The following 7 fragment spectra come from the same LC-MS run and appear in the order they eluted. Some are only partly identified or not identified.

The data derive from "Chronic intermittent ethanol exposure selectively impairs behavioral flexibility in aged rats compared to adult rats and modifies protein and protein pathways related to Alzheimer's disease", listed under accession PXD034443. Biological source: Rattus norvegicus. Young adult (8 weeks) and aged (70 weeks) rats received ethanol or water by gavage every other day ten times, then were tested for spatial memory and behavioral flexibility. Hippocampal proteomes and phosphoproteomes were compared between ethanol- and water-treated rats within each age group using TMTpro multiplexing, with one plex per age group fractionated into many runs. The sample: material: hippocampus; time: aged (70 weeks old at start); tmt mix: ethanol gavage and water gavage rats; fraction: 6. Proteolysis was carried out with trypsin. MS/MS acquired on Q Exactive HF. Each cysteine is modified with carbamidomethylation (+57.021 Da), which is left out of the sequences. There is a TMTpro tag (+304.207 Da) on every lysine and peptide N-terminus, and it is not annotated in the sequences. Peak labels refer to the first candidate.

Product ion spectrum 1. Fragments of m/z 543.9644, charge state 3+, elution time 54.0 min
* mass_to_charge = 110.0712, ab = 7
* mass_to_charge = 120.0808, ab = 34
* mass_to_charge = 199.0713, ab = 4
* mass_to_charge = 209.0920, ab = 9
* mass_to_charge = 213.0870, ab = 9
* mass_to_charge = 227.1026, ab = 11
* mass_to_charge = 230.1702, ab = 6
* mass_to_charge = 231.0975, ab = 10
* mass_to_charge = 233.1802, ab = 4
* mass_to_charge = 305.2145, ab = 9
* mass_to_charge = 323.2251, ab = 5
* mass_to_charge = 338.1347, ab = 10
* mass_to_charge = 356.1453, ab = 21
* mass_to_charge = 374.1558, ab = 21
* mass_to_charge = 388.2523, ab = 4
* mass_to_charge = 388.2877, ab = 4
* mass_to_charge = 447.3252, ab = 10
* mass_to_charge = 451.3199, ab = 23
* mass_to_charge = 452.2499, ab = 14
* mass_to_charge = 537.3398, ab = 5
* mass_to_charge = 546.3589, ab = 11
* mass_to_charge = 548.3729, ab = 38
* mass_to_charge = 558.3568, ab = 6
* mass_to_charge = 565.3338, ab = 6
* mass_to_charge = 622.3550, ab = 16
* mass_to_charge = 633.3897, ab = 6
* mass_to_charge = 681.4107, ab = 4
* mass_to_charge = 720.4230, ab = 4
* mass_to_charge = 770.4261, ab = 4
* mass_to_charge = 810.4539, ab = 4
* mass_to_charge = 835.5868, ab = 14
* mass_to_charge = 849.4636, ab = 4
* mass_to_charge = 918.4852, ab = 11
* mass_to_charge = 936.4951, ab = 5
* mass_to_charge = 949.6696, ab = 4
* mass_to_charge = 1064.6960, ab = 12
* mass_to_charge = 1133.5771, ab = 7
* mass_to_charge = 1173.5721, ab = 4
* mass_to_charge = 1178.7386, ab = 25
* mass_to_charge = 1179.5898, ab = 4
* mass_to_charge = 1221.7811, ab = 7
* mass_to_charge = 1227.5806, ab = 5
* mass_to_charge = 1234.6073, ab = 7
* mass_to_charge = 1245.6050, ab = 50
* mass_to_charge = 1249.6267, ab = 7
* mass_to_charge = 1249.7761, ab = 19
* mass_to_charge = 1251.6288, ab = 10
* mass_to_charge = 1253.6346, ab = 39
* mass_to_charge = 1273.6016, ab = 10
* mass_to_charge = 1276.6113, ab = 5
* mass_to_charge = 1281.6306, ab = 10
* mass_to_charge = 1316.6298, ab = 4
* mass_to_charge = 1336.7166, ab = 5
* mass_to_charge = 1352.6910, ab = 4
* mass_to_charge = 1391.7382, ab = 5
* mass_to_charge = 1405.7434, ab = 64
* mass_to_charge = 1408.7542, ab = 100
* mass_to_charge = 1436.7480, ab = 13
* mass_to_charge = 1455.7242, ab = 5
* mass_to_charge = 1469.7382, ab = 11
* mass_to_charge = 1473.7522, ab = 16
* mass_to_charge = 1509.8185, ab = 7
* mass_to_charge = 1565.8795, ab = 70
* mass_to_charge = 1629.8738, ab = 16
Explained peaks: nothing assigned
Candidate: no reliable match

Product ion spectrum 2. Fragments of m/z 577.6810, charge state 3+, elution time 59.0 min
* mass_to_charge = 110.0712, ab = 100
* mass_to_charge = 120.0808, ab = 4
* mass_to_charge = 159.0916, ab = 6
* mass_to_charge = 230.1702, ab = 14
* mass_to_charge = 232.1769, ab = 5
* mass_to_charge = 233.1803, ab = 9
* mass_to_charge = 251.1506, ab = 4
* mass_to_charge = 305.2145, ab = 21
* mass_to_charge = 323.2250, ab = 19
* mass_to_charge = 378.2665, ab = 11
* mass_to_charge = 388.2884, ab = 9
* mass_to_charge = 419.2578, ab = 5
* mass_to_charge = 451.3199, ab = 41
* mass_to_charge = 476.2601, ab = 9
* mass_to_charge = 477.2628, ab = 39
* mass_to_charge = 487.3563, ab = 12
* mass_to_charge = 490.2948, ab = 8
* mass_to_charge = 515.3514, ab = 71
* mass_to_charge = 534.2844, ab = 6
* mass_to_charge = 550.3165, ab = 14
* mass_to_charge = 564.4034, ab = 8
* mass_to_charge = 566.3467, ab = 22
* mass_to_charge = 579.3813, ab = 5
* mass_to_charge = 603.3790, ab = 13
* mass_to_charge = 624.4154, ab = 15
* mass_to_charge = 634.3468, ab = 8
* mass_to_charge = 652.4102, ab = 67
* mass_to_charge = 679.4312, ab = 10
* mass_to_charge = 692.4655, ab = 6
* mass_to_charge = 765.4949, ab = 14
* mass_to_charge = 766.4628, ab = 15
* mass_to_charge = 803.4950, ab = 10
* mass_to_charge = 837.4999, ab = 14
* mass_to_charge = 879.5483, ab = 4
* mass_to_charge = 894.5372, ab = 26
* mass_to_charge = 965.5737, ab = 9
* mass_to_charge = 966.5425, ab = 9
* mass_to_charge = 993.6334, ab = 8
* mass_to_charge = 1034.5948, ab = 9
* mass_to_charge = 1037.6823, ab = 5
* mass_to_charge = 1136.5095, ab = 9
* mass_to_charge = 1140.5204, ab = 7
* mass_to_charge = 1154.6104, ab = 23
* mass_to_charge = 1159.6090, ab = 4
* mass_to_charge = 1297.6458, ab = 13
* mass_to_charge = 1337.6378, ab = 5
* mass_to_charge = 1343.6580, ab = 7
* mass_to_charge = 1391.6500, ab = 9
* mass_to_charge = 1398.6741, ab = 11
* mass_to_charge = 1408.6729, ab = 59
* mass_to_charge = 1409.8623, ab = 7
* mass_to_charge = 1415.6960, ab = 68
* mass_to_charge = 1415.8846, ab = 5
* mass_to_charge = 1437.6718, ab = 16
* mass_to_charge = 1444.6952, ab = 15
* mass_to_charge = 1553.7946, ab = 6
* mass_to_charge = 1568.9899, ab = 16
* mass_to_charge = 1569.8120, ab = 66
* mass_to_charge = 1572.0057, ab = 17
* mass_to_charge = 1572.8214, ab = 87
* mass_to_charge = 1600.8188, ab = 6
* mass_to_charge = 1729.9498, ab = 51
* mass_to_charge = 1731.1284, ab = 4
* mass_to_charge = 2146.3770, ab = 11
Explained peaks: 451.3199 = y1 +K, 566.3467 = y2 +D, 679.4312 = y3 +L, 766.4628 = y4 +S, 837.4999 = y5 +A, 419.2578 = y5 2+, 966.5425 = y6 +E, 515.3514 = b2 +PL, 652.4102 = b3 +H, 765.4949 = b4 +L, 894.5372 = b5 +E, 965.5737 = b6 +A, 1034.5948 = b7-H2O, 487.3563 = a2, 624.4154 = a3, 110.0712 = immonium H, 305.2145 = tag ion
Candidate: PLHLEASLDK
Chance of being right: 99%
Not ruled out: none close

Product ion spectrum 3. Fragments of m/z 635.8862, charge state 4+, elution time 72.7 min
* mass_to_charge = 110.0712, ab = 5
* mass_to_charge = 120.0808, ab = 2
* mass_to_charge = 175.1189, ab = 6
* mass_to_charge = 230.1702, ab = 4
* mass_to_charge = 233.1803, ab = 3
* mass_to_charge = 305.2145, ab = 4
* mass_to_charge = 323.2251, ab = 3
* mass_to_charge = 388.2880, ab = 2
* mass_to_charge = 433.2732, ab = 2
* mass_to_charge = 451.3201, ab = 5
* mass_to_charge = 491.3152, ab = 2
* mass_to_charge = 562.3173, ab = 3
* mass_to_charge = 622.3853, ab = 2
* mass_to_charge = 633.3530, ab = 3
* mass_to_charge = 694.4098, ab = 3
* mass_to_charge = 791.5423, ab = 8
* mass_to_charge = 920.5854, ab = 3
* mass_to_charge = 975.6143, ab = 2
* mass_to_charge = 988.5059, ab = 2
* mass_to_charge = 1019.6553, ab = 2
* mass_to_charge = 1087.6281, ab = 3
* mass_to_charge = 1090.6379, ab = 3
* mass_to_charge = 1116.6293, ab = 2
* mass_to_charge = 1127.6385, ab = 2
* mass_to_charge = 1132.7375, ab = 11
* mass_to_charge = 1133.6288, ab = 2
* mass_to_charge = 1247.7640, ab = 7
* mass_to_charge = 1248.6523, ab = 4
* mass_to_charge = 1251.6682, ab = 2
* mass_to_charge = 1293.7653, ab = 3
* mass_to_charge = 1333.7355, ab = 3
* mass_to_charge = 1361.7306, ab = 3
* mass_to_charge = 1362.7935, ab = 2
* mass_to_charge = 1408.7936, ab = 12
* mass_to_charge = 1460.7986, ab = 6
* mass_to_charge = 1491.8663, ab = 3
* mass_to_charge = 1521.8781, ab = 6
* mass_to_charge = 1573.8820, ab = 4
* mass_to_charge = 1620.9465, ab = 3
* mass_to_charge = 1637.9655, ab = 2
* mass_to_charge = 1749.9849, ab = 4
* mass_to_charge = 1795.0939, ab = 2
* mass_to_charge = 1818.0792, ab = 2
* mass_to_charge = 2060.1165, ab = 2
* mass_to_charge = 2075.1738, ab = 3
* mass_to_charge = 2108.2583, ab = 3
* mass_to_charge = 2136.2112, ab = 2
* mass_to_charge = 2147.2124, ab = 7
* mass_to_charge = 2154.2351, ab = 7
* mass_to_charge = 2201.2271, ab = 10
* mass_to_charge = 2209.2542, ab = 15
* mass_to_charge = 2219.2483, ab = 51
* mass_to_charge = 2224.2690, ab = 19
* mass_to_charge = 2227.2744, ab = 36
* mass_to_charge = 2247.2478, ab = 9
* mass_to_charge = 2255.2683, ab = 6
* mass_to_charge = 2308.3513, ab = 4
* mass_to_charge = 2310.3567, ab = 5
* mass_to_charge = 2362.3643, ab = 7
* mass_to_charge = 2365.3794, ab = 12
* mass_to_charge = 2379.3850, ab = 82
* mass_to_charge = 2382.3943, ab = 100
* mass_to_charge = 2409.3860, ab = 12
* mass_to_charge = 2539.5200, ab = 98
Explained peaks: 175.1189 = y1 +R, 791.5423 = y4 +ALK, 920.5854 = y5 +E, 1019.6553 = y6 +V, 1132.7375 = y7 +L, 1247.7640 = y8 +D, 1362.7935 = y9 +N(deam), 1795.0939 = y10 +K, 2108.2583 = y13 +EAL, 433.2732 = b1 +Q, 562.3173 = b2 +E, 633.3530 = b3 +A, 1293.7653 = b6 +LKN(deam), 1408.7936 = b7 +D, 1521.8781 = b8 +L, 1620.9465 = b9 +V, 1749.9849 = b10 +E, 305.2145 = tag ion
Candidate: QEALKN(deam)DLVEALKR
Chance of being right: 90%
Not ruled out: none close

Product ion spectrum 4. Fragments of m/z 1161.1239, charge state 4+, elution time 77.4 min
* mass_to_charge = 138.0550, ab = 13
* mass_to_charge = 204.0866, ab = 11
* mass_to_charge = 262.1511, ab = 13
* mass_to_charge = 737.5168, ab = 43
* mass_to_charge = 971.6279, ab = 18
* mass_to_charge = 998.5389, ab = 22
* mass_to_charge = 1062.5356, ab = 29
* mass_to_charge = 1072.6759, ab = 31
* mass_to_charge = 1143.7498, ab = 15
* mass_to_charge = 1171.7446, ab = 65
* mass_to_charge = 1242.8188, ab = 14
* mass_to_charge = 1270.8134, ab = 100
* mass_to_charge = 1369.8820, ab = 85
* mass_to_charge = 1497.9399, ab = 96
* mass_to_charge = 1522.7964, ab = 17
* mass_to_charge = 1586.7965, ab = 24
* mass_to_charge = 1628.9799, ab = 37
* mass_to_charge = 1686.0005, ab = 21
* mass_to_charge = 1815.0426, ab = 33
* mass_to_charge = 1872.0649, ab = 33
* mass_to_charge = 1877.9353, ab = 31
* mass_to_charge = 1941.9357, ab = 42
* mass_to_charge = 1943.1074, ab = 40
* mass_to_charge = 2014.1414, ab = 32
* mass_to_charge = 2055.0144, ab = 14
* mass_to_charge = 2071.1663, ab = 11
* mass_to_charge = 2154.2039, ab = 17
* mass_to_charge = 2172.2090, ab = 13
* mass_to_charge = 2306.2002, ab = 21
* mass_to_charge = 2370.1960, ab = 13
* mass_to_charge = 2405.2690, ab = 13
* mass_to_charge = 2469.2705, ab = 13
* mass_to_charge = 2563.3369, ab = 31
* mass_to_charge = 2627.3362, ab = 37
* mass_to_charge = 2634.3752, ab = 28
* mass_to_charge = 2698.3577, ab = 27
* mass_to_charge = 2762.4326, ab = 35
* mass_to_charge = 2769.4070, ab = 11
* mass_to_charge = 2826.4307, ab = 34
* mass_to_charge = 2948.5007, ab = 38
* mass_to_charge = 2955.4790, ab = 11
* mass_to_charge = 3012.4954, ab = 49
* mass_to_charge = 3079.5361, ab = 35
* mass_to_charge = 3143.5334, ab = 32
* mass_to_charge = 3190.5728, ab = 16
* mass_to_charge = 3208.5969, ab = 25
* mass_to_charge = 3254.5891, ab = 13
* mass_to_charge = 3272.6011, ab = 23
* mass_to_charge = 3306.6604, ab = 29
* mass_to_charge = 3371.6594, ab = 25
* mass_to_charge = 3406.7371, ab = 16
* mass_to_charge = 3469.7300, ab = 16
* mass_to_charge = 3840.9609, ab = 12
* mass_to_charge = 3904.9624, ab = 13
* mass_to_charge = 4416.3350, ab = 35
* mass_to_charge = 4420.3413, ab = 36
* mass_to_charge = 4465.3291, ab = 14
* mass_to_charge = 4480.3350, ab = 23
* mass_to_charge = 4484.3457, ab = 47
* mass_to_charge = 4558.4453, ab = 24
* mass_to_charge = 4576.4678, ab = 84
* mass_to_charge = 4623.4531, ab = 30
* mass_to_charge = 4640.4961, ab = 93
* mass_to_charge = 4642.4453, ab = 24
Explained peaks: 262.1511 = y2 +SR, 1062.5356 = y9, 1586.7965 = y15, 1941.9357 = y18 +PEE, 2055.0144 = y19 +L, 2370.1960 = y22 +TTL, 2469.2705 = y23 +V, 2627.3362 = y25 +GT, 2698.3577 = y26 +A, 2769.4070 = y27 +A, 2826.4307 = y28 +G, 2955.4790 = y29 +E, 3012.4954 = y30 +G, 3143.5334 = y31 +M, 3469.7300 = y34 +VVQ, 737.5168 = b1 +K, 971.6279 = b3 +PH, 1072.6759 = b4 +T, 1171.7446 = b5 +V, 1270.8134 = b6 +V, 1369.8820 = b7 +V, 1497.9399 = b8 +Q, 1628.9799 = b9 +M, 1686.0005 = b10 +G, 1815.0426 = b11 +E, 1872.0649 = b12 +G, 1943.1074 = b13 +A, 2014.1414 = b14 +A, 2071.1663 = b15 +G, 2172.2090 = b16 +T, 998.5389 = y9-CH4SO, 1522.7964 = y15-CH4SO, 1877.9353 = y18-CH4SO, 2306.2002 = y22-CH4SO, 2405.2690 = y23-CH4SO, 2563.3369 = y25-CH4SO, 2634.3752 = y26-CH4SO, 2762.4326 = y28-CH4SO, 2948.5007 = y30-CH4SO, 3079.5361 = y31-CH4SO, 3254.5891 = y32-NH3, 3306.6604 = y33-CH4SO, 2154.2039 = b16-H2O, 1143.7498 = a5, 1242.8188 = a6, 4640.4961 = precursor
Candidate: KPHTVVVQMGEGAAGTVTTLLPEEPAGALDLTGM(ox)RPESR via the M+1 peak
Chance of being right: 90%
Not ruled out: KPHTVVVQMGEGAAGTVTTLLPEEPAGALDLTGMRP(ox)ESR via the M+1 peak (5%)
The fragments leave the site open.

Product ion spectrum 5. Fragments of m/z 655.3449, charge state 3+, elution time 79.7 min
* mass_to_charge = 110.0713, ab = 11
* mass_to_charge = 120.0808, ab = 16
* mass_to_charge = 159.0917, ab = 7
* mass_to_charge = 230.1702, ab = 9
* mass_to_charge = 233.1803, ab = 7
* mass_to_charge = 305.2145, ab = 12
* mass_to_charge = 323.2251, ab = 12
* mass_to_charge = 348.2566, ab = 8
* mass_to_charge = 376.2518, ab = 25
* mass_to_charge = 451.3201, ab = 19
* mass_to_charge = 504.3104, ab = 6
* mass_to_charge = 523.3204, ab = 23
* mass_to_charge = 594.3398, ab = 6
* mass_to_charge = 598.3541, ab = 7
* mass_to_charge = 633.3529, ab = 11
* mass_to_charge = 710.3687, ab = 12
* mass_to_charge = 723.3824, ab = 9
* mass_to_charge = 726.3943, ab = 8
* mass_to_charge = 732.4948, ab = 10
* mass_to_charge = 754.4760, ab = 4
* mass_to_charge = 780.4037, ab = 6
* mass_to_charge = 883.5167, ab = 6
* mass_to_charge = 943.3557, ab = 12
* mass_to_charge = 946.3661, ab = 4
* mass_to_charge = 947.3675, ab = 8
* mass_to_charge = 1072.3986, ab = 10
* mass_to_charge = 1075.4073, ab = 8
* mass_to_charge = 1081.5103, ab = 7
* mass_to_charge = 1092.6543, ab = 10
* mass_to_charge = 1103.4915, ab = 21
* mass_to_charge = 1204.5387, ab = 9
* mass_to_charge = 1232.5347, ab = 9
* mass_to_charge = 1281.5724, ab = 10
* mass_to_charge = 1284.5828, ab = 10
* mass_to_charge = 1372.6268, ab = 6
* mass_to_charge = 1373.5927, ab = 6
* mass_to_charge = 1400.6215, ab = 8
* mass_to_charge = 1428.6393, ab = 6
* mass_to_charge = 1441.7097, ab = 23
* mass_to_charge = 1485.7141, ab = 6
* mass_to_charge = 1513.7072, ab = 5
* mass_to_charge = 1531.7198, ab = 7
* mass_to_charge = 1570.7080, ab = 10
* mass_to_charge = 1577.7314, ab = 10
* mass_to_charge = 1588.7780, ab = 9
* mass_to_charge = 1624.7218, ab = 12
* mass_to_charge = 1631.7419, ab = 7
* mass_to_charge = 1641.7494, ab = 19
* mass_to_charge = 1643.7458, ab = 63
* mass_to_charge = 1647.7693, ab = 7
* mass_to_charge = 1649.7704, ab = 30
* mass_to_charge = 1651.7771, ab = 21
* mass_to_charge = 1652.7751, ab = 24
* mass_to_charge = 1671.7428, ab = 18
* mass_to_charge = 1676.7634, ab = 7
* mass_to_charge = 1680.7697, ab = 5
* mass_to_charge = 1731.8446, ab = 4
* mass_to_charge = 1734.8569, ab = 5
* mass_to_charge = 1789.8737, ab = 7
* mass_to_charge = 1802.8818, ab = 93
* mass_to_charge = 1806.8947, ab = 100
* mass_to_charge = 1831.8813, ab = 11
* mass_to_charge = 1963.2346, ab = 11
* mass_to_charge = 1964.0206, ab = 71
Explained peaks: 451.3201 = y1 +K, 732.4948 = y4 +PAI, 1441.7097 = y9, 1588.7780 = y10 +F, 376.2518 = b1 +A, 523.3204 = b2 +F, 780.4037 = b4 +PC, 1103.4915 = b6 +WD(na), 1232.5347 = b7 +E, 1400.6215 = b9 +PA, 1513.7072 = b10 +I, 348.2566 = a1, 1204.5387 = a7, 1372.6268 = a9, 1485.7141 = a10, 1964.0206 = precursor, 120.0808 = immonium F, 159.0917 = immonium W, 305.2145 = tag ion
Candidate: AFPCWDEPAIK plus a sodium ion in place of a proton (+21.982 Da), site not determined
Chance of being right: 90%
Not ruled out: none close

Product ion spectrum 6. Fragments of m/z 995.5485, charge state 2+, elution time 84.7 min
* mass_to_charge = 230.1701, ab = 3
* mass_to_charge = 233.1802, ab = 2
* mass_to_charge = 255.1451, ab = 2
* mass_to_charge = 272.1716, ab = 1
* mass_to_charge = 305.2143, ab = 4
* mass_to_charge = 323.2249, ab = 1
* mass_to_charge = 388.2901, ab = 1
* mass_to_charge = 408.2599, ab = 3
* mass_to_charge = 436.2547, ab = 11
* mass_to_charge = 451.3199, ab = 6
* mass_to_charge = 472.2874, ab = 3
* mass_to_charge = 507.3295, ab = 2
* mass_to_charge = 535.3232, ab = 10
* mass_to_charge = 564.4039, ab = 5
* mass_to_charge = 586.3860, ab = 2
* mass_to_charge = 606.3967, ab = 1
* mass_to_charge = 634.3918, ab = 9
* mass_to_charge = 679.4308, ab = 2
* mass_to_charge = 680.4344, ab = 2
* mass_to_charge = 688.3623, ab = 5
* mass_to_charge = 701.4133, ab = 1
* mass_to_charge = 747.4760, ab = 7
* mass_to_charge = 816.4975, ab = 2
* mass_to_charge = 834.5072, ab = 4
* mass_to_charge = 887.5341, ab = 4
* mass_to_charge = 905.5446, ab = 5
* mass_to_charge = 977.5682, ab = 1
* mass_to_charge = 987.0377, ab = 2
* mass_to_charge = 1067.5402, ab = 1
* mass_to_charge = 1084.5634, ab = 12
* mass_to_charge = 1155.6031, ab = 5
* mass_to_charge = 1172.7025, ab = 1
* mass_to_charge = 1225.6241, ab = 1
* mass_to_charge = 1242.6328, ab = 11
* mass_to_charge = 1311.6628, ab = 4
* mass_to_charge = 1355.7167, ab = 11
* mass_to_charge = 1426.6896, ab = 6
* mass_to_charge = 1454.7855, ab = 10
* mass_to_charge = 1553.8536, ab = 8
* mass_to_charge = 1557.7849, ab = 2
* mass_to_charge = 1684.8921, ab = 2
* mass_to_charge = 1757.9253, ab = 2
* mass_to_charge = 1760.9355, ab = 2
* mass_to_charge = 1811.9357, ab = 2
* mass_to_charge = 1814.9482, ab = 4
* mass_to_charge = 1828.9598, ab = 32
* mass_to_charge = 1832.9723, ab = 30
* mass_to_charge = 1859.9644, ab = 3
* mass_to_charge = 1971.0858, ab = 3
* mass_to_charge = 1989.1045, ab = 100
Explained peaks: 451.3199 = y1 +K, 564.4039 = y2 +L, 679.4308 = y3 +D, 1311.6628 = b8, 1426.6896 = b9 +D, 987.0377 = precursor-NH3 2+, 305.2143 = tag ion
Candidate: NQWQLSLDDLK + a sodium ion in place of a proton (+21.982 Da) (site open)
Chance of being right: 30%
Not ruled out: something else (70%)

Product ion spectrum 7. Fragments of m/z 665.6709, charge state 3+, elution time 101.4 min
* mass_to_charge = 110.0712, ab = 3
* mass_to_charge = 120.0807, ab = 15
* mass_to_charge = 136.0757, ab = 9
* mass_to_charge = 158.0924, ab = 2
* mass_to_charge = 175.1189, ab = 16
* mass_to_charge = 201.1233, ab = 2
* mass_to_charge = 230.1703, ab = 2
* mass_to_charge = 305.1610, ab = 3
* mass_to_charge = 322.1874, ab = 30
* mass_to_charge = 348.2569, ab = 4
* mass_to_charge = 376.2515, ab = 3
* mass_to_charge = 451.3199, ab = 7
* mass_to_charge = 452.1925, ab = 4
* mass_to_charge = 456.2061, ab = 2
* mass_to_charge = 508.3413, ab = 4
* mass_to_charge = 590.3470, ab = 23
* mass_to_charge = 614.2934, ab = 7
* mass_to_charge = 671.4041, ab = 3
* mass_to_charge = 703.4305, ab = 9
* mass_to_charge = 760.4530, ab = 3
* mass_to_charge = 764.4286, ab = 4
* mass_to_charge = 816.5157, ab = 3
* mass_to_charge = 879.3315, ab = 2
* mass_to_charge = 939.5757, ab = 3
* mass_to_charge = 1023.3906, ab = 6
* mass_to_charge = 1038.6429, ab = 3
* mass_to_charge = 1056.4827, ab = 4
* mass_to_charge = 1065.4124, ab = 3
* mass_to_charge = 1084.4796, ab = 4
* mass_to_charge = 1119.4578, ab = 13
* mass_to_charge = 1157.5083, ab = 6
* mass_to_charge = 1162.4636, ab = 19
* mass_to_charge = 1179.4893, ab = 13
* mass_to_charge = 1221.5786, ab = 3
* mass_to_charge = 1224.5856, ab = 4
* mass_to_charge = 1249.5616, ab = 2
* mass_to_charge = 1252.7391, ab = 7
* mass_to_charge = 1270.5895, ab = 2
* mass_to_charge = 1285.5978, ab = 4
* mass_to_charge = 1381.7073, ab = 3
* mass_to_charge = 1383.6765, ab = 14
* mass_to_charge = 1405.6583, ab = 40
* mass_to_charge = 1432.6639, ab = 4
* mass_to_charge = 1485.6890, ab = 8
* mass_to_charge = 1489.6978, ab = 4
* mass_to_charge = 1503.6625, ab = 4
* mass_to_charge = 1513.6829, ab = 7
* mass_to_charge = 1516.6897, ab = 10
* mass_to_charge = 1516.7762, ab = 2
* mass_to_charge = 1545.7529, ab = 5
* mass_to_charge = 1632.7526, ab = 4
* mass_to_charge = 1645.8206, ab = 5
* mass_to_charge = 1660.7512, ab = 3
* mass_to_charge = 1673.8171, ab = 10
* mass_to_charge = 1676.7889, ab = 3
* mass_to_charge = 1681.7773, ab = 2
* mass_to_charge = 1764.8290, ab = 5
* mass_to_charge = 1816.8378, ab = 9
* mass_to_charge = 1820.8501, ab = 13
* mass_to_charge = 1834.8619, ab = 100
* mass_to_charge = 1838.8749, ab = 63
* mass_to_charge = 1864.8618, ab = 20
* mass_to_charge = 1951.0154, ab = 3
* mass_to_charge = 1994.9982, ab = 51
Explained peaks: nothing assigned
Candidate: no peptide assigned